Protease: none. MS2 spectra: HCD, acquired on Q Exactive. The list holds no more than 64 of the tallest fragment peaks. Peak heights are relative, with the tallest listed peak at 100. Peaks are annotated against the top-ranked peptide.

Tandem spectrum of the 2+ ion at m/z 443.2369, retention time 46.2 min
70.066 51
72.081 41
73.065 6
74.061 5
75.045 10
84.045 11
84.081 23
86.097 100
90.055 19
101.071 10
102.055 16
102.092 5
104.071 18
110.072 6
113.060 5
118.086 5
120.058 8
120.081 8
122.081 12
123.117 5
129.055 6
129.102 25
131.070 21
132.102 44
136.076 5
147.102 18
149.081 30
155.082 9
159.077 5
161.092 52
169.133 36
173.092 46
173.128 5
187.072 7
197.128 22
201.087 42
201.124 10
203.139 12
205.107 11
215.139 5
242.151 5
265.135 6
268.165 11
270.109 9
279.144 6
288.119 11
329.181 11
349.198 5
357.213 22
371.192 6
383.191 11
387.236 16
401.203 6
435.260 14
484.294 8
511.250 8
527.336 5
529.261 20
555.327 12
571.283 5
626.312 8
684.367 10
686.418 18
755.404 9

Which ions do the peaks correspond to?
86.097 (Imm-L/I), 161.092 (y2), 70.066 (Imm-P), 173.092 (a2), 201.087 (b2), 72.081 (Imm-V), 169.133 (internal PV-CO), 197.128 (internal PV), 357.213 (y4), 529.261 (b5), 90.055 (y1), 102.055 (Imm-E), 288.119 (b3), 329.181 (internal SLQ), 268.165 (internal PVA), 84.045 (Imm-E-H2O), 383.191 (b4-H2O), 201.124 (internal SL), 101.071 (Imm-Q), 270.109 (b3-H2O), 511.250 (b5-H2O), 626.312 (b6), 401.203 (b4), 242.151 (y3-H2O), 173.128 (internal SL-CO)

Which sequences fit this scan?
AESLQPVAA
Confidence: high, 99%

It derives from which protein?
Biorientation of chromosomes in cell division protein 1-like 1 (BOD1L1, Q8NFC6), residues 2165 to 2173.